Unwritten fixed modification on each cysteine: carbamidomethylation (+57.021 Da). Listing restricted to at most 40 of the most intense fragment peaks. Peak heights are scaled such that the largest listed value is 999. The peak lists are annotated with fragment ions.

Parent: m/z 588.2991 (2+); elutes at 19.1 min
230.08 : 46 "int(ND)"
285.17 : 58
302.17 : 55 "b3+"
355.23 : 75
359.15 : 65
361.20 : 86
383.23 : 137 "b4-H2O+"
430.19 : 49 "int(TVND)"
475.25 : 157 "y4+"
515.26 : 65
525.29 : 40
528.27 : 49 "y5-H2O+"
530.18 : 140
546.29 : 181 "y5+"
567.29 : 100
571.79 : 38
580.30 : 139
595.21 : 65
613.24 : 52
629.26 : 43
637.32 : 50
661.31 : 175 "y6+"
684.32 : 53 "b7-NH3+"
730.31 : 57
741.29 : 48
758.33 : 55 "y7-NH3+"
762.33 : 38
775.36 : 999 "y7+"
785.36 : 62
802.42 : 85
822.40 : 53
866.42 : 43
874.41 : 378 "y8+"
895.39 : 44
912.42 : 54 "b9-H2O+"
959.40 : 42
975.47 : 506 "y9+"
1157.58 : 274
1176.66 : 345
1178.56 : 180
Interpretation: SLTVNDANDVK
Probability: 0.99
Modified residues: none
Precursor error: +0.6 ppm
Explained intensity: 56%
Cleavages seen: 6 of 10
Protein: Isocitrate dehydrogenase [NADP] (SAMN05444388_10679, A0A1M5PWD0)
Protein positions: 188-198
Protein's organism: Flavobacterium johnsoniae
Measured neutral mass: 1174.584 Da

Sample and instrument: Sample source (organism): Flavobacterium johnsoniae. Proteolysis: trypsin. The instrument used was timsTOF Pro.